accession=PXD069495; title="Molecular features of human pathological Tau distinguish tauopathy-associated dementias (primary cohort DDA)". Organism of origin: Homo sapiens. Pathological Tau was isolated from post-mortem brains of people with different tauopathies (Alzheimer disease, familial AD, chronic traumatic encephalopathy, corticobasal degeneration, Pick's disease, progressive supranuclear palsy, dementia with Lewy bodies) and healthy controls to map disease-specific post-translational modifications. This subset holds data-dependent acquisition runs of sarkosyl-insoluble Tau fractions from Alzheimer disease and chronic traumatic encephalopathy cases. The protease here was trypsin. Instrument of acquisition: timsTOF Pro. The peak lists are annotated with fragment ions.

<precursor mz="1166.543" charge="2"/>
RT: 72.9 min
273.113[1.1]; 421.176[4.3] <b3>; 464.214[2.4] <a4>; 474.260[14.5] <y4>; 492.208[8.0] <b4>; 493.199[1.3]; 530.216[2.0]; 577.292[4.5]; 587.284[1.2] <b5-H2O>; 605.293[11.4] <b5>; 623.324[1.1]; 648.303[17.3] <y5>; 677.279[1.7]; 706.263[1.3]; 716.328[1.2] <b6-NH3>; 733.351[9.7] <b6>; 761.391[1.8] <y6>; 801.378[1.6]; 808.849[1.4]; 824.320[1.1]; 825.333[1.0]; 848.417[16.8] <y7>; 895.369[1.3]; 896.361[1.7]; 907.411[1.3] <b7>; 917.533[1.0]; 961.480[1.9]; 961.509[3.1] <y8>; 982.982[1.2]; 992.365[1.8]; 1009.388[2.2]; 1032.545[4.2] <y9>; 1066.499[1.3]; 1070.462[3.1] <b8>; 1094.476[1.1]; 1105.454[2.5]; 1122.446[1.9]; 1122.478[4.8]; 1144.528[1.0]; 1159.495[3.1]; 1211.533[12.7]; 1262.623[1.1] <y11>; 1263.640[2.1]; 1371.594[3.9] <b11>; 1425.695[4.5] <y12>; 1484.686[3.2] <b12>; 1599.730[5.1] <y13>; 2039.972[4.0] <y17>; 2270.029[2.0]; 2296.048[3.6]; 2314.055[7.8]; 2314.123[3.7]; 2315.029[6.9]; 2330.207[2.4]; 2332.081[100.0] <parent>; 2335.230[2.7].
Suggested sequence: YEQAIQC[Propionamide]YTEAISLC[Propionamide]PTEK
Confidence: 0.99
Modified residues: propionamide on C7 and propionamide on C15; Calculated mass: 2331.0763 Da; Explained intensity: 71%; Measured neutral mass: 2331.071 Da